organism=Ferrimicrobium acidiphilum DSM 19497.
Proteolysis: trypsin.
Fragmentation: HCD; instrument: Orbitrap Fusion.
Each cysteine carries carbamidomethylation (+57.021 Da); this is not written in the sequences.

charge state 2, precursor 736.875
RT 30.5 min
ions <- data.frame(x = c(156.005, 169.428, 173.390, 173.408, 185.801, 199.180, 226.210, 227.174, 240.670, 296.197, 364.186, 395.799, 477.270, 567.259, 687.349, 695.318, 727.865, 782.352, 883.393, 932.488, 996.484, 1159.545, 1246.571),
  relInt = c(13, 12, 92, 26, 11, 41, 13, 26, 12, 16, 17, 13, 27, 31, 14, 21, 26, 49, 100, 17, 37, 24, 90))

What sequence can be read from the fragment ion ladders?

The neutral mass of the precursor (m/z 736.875, 2+) is 1471.735 Da.

y-ion series, C-terminus onward, starting at 19.018 (water plus a proton):
y? 567.259: +548.241 = an unassigned stretch
y? 695.318: +128.059 = Q
y? 782.352: +87.034 = S
y? 883.393: +101.041 = T
y? 996.484: +113.091 = L/I
y? 1159.545: +163.061 = Y
y? 1246.571: +87.026 = S
What remains between the final y ion and the whole peptide (MH+)? 226.17 = perhaps L/I + L/I

b ladder, starting at 1.007 for a proton, read from the N-terminus:
b2 227.174: +226.167 = perhaps L/I + L/I
b4 477.270: +250.096 = a mass that would fit S + Y

Reading, N- to C-terminus: [226.167 Da]SYLTSQ[548.241 Da] (unresolved stretches are given as masses). L is written for L/I.

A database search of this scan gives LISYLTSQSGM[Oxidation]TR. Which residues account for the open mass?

LI accounts for the 226.167 gap (calc. 226.168).
SGM[Oxidation]TR accounts for the 548.241 gap (calc. 548.238).
Calculated mass 1471.734 Da; observed 1471.735 Da.

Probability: 99%
Peak annotations: 883.393: y8+, 1246.571: y11+, 782.352: y7+, 199.180: a2+, 996.484: y9+, 567.259: y5+, 477.270: b4+, 227.174: b2+, 727.865: prec-H2O++, 1159.545: y10+, 695.318: y6+, 932.488: y9-CH4SO+, 364.186: int ISY, 296.197: b3-H2O+